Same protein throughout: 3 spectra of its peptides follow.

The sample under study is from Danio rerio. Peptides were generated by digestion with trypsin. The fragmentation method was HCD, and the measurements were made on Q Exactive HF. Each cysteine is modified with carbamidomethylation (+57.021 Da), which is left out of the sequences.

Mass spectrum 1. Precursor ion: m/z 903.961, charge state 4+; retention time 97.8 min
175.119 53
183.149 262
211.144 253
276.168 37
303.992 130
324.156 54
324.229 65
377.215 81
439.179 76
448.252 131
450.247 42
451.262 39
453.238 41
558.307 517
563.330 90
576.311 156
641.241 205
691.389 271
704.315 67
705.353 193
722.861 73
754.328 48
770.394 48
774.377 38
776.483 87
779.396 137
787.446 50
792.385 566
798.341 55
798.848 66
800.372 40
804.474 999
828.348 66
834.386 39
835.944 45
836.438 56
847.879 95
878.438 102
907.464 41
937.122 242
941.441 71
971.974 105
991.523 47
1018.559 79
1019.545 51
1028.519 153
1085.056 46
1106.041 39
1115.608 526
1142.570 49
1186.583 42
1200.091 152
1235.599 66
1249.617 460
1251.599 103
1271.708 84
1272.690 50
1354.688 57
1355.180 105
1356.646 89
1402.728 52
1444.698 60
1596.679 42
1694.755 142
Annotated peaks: y_1 +R = 175.12, y_2 +T = 276.17, y_3 +T = 377.22, y_4 +A = 448.25, y_5 +Q = 576.31, y_6 +E = 705.35, y_7 +S = 792.39, y_8^2+ +I = 453.24, y_9 +I = 1018.56, y_10 +P = 1115.61, y_10^2+ = 558.31, y_12 +GV = 1271.71, y_13 +M = 1402.73, y_14^2+ +H = 770.39, y_18^2+ = 971.97, y_19^2+ +I = 1028.52, y_20^2+ +I = 1085.06, y_21^2+ +D = 1142.57, y_25^2+ = 1356.65, y_26^3+ +P = 937.12, b_5 = 563.33, b_6 +Q = 691.39, b_7 +I = 804.47, b_8^2+ +P = 451.26, b_13 = 1444.70, b_13^2+ = 722.86, b_14^2+ +I = 779.40, b_15^2+ +I = 835.94, b_20^2+ = 1106.04, b_22^2+ +MG = 1200.09, b_22^3+ = 800.37, b_23^2+ +V = 1249.62, b_25^2+ +PI = 1354.69, y_7-18 = 774.38, b_7-17 = 787.45, a_7 = 776.48, IP-28 internal = 183.15, IP internal = 211.14, PPE internal = 324.16, PII internal = 324.23, LQHA internal = 450.25, PPEDSD internal = 641.24, b_15^2+ M+1 = 836.44, b_25^2+ M+1 = 1355.18
Shortlist:
  LLQHAQIPPEDSDIISNMAHMGVPIISEQATTR	99%

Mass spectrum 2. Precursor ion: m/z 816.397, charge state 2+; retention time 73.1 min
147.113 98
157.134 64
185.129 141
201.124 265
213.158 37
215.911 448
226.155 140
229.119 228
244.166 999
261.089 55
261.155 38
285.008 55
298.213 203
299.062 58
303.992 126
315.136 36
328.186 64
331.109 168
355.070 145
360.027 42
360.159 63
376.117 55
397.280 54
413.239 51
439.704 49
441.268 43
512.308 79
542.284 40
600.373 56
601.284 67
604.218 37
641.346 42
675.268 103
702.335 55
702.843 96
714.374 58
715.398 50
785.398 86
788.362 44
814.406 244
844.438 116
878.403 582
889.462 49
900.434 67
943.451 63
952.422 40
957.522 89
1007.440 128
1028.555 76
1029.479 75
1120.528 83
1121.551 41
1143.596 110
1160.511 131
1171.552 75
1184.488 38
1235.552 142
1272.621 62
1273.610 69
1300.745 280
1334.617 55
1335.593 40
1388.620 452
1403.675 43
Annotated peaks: y_1 +K = 147.11, y_2 +P = 244.17, y_5 +KLD = 600.37, y_6 +D = 715.40, y_7 +E = 844.44, y_8 +I = 957.52, y_9 +A = 1028.56, y_10 +D = 1143.60, y_11 +E = 1272.62, y_12 +M = 1403.68, y_12^2+ = 702.34, b_2 +DI = 229.12, b_3 +M = 360.16, b_5 +ED = 604.22, b_6 +A = 675.27, b_7 +I = 788.36, b_10 +EDK = 1160.51, b_11 +L = 1273.61, b_12 +D = 1388.62, y_2-18 = 226.16, a_2 = 201.12, ME internal = 261.09, MED internal = 376.12
Shortlist:
  DIMEDAIEDKLDPK	99%
Another precursor seems to contribute: ALLVDLEPGTM(+15.99)DSVR (2+), giving b_2 = 185.13, b_3 = 298.21, b_4 = 397.28, b_5 = 512.31, y_8 = 878.40, y_9 = 1007.44, y_10 = 1120.53, y_11 = 1235.55

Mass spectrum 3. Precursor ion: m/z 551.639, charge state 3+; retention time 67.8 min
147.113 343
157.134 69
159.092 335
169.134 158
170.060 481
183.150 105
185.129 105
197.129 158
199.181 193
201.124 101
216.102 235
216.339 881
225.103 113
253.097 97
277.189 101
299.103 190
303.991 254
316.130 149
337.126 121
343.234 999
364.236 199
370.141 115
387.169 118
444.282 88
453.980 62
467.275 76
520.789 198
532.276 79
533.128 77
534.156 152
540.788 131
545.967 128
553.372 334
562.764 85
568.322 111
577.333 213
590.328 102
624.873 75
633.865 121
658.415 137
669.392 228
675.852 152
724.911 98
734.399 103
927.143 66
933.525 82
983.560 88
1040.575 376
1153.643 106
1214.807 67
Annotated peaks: y_1 +K = 147.11, y_3 +PV = 343.23, y_4 +T = 444.28, y_6 +TI = 658.42, y_9 +STH = 983.56, y_10 +G = 1040.58, y_10^2+ = 520.79, y_11 +I = 1153.64, y_11^2+ = 577.33, y_12^2+ +L = 633.87, y_13^2+ +A = 669.39, b_2 +WE = 316.13, b_3 +A = 387.17, y_11-18^2+ = 568.32, y_12-18^2+ = 624.87, y_14-18^2+ = 724.91, p-17^3+ = 545.97, AL-28 internal = 157.13, PV-28 internal = 169.13, AL internal = 185.13, PV internal = 197.13, imm. W = 159.09
Shortlist:
  WEALIGSTHTITPVK	99%

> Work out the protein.
Syntaxin-binding protein 1 (stxbp1b, A2BGE0).

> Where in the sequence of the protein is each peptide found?
LLQHAQIPPEDSDIISNMAHMGVPIISEQATTR (426-458), DIMEDAIEDKLDPK (485-498), WEALIGSTHTITPVK (564-578).

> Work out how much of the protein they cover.
10% coverage, from 62 of 605 residues.